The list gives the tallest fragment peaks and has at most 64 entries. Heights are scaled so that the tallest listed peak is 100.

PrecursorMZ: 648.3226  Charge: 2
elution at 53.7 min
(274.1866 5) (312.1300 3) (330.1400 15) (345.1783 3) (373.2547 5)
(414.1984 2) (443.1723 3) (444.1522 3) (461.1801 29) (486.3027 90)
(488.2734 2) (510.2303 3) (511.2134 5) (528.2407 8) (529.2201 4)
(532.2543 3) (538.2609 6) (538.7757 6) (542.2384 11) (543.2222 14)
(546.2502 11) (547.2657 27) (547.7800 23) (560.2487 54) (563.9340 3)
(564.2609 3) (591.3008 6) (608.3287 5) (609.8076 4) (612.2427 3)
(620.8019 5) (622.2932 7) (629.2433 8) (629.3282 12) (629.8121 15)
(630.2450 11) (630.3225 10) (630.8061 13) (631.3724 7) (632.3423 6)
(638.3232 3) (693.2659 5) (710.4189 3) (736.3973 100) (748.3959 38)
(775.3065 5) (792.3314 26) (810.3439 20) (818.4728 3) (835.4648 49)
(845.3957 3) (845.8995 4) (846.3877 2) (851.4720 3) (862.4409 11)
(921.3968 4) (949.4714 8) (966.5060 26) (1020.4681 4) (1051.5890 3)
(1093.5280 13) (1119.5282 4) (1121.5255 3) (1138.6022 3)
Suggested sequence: NSQMVSYPLTR
Reliability: 0.99
Competing matches: none
Mods: none
Precursor error: -2.6 ppm
Stretches of unproven order: S6-Y7, P8-T10
Peak assignments:
  486.3027 y4
  736.3973 y6
  835.4648 y7
  966.5060 y8
  547.7800 y9^2
  591.3008 y10^2
  330.1400 b3
  461.1801 b4
  560.2487 b5
  810.3439 b7
  1121.5255 b10
  632.3423 y5-NH3
  949.4714 y8-NH3
  538.7757 y9-H2O^2
  312.1300 b3-H2O
  443.1723 b4-H2O
  444.1522 b4-NH3
  542.2384 b5-H2O
  543.2222 b5-NH3
  792.3314 b7-H2O
  532.2543 a5
  1093.5280 a10

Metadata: The peptides result from digestion with trypsin. Fragmentation by CID; spectra measured on LTQ Orbitrap Velos.